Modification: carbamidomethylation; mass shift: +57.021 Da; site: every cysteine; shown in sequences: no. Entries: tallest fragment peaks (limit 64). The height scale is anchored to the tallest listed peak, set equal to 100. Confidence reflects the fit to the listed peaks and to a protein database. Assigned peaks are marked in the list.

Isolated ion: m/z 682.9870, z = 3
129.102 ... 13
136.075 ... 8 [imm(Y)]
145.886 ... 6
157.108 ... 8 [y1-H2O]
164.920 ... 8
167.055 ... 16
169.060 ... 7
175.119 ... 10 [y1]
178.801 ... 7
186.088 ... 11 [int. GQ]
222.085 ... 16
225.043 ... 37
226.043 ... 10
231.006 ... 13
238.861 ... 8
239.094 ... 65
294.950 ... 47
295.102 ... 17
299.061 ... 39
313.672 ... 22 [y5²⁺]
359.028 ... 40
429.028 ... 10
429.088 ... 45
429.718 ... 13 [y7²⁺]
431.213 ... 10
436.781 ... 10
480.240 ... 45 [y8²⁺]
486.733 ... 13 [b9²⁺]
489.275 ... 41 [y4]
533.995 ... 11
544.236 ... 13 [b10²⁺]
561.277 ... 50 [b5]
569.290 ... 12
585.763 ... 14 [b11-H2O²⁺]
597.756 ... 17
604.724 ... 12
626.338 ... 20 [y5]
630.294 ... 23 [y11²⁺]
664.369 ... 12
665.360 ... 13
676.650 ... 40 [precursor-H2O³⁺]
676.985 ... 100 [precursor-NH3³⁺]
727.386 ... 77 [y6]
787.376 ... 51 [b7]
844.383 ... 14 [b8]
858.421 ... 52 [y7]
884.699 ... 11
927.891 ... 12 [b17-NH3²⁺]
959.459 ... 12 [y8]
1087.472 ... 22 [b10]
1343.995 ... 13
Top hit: RPYGSPEGQDTMTHNSLR with an M+1 precursor
Estimated probability: 90%
Modifications: none; Bond coverage: 10 of 17; Protein match: Polypeptide N-acetylgalactosaminyltransferase 11 (GALNT11, Q8NCW6); Location: 384-401; Taxon: Homo sapiens; Observed mass: 2045.939 Da (M+1 peak); Stretches of unproven order: R1-S5, P6-E7, N15-L17

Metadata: The sample derives from Homo sapiens. The proteins had been digested by trypsin. Tandem mass spectra were obtained by HCD.